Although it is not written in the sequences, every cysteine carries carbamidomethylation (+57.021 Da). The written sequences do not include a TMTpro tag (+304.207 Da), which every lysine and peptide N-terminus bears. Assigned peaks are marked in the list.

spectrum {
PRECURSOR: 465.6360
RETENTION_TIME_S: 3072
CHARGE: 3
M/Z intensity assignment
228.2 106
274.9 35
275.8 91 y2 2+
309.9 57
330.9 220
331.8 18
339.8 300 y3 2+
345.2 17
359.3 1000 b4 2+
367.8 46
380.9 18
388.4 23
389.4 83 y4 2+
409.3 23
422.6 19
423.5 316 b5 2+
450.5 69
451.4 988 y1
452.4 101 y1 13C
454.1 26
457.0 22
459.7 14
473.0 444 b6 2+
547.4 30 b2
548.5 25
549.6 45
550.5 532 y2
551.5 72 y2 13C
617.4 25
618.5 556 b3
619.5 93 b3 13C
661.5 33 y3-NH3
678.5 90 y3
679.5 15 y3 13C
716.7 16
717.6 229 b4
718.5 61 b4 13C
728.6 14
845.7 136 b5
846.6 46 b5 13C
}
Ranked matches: {"ELAVQVK": "confident, 99%"}
Mods: only the fixed ones
Chemical formula: C51[13C]14H113N11[15N]4O17
Calculated monoisotopic mass: 1393.8790 Da
Precursor mass error: +5.1 ppm
Backbone bonds with an ion: 5 of 6
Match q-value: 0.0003
Residues the ladder does not order: E1-L2

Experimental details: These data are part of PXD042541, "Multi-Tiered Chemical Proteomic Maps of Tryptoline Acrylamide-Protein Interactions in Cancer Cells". Organism of origin: Homo sapiens. The study maps protein targets of stereochemically defined, alkyne-tagged tryptoline acrylamide electrophiles (stereoprobes) in human cancer cells. It combines protein-directed and cysteine-directed activity-based protein profiling of compound-treated cells. Each run appears to combine several compound treatments in one multiplexed sample. Recorded for this sample: strain: Ramos; material: cells. The sample was digested using trypsin. How were the ions fragmented? By CID. Expect fragment mass errors of up to 0.5 m/z.